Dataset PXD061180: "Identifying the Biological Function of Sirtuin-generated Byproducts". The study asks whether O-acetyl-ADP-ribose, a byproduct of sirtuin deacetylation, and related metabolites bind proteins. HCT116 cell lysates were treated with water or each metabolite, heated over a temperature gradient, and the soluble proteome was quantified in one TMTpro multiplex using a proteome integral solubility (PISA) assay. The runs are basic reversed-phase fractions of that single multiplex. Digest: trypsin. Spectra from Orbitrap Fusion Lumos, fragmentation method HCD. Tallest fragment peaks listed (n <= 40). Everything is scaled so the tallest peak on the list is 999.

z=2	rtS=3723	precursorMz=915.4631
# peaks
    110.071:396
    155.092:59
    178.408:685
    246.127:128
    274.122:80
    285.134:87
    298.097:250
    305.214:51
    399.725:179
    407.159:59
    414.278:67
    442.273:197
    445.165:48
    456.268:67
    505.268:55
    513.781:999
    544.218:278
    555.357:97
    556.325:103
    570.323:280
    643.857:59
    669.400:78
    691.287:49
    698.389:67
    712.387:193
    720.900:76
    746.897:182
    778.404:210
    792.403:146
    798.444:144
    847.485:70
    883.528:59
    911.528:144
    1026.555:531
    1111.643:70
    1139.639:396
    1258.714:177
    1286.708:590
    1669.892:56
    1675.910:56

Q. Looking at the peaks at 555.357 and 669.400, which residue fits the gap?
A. Gap: 114.043 | Match: asparagine (N) | Residue mass: 114.043

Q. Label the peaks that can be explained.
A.
m/z 110.07: imm H
m/z 246.13: internal C(+57.02)I-CO
m/z 274.12: internal C(+57.02)I
m/z 285.13: internal FH
m/z 298.10: internal HC(+57.02)
m/z 305.21: cleaved tag
m/z 407.16: y3
m/z 414.28: a1
m/z 442.27: b1
m/z 445.17: internal FHC(+57.02)
m/z 505.27: b6-NH3(2+)
m/z 513.78: b6(2+)
m/z 544.22: y4
m/z 555.36: b2
m/z 570.32: b7(2+)
m/z 643.86: b8(2+)
m/z 669.40: b3
m/z 691.29: y5
m/z 712.39: b9(2+)
m/z 792.40: b10(2+)
m/z 798.44: b4
m/z 883.53: a5
m/z 911.53: b5
m/z 1026.56: b6
m/z 1111.64: a7
m/z 1139.64: b7
m/z 1258.71: a8
m/z 1286.71: b8

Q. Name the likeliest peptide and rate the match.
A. (+304.21)-HLNEIDLFHC(+57.02)ID [confident, 99%]

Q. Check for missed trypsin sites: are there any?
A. It has none.

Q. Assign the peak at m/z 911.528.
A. Peak m/z 911.528 -> b5: the first 5 residues (HLNEI), charge 1+.

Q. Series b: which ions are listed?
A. b1, b2, b3, b4, b5, b6, b7, b8, b9 and b10.